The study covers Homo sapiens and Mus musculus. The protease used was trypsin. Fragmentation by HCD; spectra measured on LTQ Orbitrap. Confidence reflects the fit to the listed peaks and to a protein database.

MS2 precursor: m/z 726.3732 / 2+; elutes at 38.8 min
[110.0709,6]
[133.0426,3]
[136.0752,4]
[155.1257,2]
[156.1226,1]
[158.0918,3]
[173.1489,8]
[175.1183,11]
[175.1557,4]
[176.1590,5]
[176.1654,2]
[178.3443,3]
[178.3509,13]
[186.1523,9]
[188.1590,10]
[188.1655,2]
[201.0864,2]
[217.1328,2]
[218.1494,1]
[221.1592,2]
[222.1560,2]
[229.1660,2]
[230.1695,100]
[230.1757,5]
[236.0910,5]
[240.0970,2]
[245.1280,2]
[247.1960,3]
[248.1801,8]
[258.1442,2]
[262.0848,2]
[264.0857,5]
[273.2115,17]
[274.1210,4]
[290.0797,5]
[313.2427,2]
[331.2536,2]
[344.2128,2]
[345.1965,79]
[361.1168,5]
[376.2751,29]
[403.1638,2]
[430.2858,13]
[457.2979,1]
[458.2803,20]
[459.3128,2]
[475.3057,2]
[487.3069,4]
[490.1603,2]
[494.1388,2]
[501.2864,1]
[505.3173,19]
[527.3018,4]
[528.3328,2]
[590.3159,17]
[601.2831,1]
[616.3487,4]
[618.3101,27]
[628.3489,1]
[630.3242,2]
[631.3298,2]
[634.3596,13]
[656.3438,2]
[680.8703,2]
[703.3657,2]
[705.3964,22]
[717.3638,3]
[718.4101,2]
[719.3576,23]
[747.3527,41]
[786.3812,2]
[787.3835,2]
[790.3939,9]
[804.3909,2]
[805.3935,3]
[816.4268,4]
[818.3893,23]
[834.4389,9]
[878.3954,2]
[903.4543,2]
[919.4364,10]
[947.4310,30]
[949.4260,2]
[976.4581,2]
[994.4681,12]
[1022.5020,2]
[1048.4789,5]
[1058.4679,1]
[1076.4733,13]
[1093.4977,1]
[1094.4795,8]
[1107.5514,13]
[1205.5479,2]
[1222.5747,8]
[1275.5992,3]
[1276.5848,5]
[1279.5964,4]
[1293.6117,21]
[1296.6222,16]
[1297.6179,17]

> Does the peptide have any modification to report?
Yes, it carries a TMT 6/10/11-plex tag on the N-terminus, carbamidomethylation on C3 and a TMT 6/10/11-plex tag on K8.

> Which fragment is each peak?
[(376.2751, "y1 +K(+229.16)"), (505.3173, "y2 +E"), (634.3596, "y3 +E"), (705.3964, "y4 +A"), (834.4389, "y5 +E"), (994.4681, "y6 +C(+57.02)"), (1107.5514, "y7 +L"), (345.1965, "b1 +(+229.16)-D"), (458.2803, "b2 +L"), (618.3101, "b3 +C(+57.02)"), (747.3527, "b4 +E"), (818.3893, "b5 +A"), (947.4310, "b6 +E"), (1076.4733, "b7 +E"), (487.3069, "y2-H2O"), (616.3487, "y3-H2O"), (816.4268, "y5-H2O"), (976.4581, "y6-H2O"), (1058.4679, "b7-H2O"), (430.2858, "a2"), (590.3159, "a3"), (719.3576, "a4"), (790.3939, "a5"), (919.4364, "a6"), (1048.4789, "a7"), (717.3638, "prec-H2O++"), (201.0864, "internal EA"), (262.0848, "internal C(+57.02)E-CO"), (274.1210, "internal LC(+57.02)"), (290.0797, "internal C(+57.02)E"), (361.1168, "internal C(+57.02)EA"), (403.1638, "internal LC(+57.02)E"), (490.1603, "internal C(+57.02)EAE"), (133.0426, "immonium C(cam)"), (230.1695, "whole tag")]

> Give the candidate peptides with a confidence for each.
(+229.16)-DLC(+57.02)EAEEK(+229.16) (prob. 99%)

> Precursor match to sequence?
Theory gives m/z 726.3762; the error is then -4.2 ppm.

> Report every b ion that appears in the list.
b1, b2, b3, b4, b5, b6 and b7.